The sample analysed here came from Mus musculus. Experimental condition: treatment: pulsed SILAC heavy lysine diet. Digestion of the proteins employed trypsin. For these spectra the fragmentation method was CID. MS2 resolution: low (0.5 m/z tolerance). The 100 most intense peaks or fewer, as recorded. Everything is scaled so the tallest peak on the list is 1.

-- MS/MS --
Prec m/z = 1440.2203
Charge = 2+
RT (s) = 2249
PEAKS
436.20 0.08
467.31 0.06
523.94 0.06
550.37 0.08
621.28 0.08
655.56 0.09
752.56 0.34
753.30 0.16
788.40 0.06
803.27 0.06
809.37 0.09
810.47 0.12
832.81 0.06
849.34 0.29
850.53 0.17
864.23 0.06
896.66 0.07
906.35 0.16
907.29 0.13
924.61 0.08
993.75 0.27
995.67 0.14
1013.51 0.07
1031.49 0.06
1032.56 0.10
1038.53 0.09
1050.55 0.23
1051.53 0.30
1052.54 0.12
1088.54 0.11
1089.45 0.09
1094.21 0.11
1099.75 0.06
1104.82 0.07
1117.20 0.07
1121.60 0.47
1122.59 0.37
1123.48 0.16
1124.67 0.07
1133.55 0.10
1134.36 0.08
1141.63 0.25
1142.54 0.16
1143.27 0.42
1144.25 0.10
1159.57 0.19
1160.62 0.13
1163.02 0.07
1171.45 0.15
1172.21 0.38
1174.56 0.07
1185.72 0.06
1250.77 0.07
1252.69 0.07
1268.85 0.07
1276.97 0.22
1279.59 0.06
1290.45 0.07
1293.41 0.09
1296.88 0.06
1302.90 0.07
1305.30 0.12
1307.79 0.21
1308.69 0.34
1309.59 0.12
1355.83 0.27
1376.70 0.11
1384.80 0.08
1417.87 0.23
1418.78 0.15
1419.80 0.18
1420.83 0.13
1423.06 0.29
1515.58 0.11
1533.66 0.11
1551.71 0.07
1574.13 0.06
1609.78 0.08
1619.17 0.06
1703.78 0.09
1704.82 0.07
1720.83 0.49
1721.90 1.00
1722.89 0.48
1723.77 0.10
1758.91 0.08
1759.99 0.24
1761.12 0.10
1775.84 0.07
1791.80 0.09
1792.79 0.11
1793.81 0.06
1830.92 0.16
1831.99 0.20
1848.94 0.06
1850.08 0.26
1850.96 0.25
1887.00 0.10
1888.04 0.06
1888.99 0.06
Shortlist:
#1 GLTGPIGPP(+15.99)GPAGAP(+15.99)GDKGEAGPSGPPGPTGAR | very low
Assigned peaks:
655.56  y7
752.56  y8
788.40  b9-18
809.37  y9
993.75  y11
1013.51  b12-18
1031.49  b12
1032.56  y12-18
1050.55  y12
1088.54  b13
1089.45  b13 M+1
1094.21  y25^2
1121.60  y13
1122.59  y13 M+1
1141.63  b14-18
1142.54  b14-18 M+1
1159.57  b14
1160.62  b14 M+1
1250.77  y14
1307.79  y15
1533.66  y17-17
1703.78  y19-17
1704.82  y19-17 M+1
1720.83  y19
1758.91  b20
1791.80  y20
1792.79  y20 M+1
1830.92  y21-18
1848.94  y21
1887.00  b22
1888.04  b22 M+1